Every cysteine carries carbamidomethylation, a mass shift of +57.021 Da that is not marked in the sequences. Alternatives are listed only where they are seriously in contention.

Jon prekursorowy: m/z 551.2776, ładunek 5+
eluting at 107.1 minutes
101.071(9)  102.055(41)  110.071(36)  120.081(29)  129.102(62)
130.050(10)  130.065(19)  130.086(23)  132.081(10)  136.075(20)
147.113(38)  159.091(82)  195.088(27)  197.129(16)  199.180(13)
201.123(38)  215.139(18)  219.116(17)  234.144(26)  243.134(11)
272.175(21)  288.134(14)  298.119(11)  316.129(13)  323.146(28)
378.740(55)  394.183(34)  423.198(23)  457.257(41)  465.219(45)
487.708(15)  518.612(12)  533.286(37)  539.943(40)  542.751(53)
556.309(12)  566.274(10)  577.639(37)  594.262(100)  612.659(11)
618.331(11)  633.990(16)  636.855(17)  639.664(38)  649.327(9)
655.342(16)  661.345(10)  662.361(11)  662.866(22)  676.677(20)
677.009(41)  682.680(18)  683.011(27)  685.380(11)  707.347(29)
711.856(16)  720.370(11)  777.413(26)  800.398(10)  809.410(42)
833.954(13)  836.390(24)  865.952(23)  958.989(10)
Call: GHQAAEIEWLGFRKPSQADM(ox)LHSK
Assignment confidence: 0.90
Molecular formula: C121H186N36O36S
Mass error: -1.3 ppm
Explained intensity: 61%
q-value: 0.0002
Protein match: Ermin (ERMN, Q8TAM6)
Organism: Homo sapiens
Stretches of unproven order: G1-H2, G11-H22
What each peak is: Q immonium at 101.071, E immonium at 102.055, H immonium at 110.071, F immonium at 120.081, y1-18 at 129.102, y1-17 at 130.086, y1 at 147.113, W immonium at 159.091, b2 at 195.088, EI-28 internal at 215.139, y2 at 234.144, EI internal at 243.134, EW-28 internal at 288.134, EW-18 internal at 298.119, EW internal at 316.129, b3 at 323.146, b4 at 394.183, b5 at 465.219, y14^3 at 539.943, y15^3 at 577.639, b6 at 594.262, y16^3 at 639.664, y17^3 at 682.680, y17^3 iso1 at 683.011, b7 at 707.347, y18^3 at 720.370, y14-64^2 at 777.413, y14-18^2 at 800.398, y14^2 at 809.410, y15-64^2 at 833.954, b8 at 836.390, y15^2 at 865.952, y16^2 at 958.989

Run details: The sample originates from Homo sapiens. The sample: material: brain; extract: sarkosyl-insoluble fraction; clinical group: Parkinson's disease; method: label-free LC-MS/MS, Q Exactive Plus. Proteolysis: trypsin. For these spectra the fragmentation method was HCD.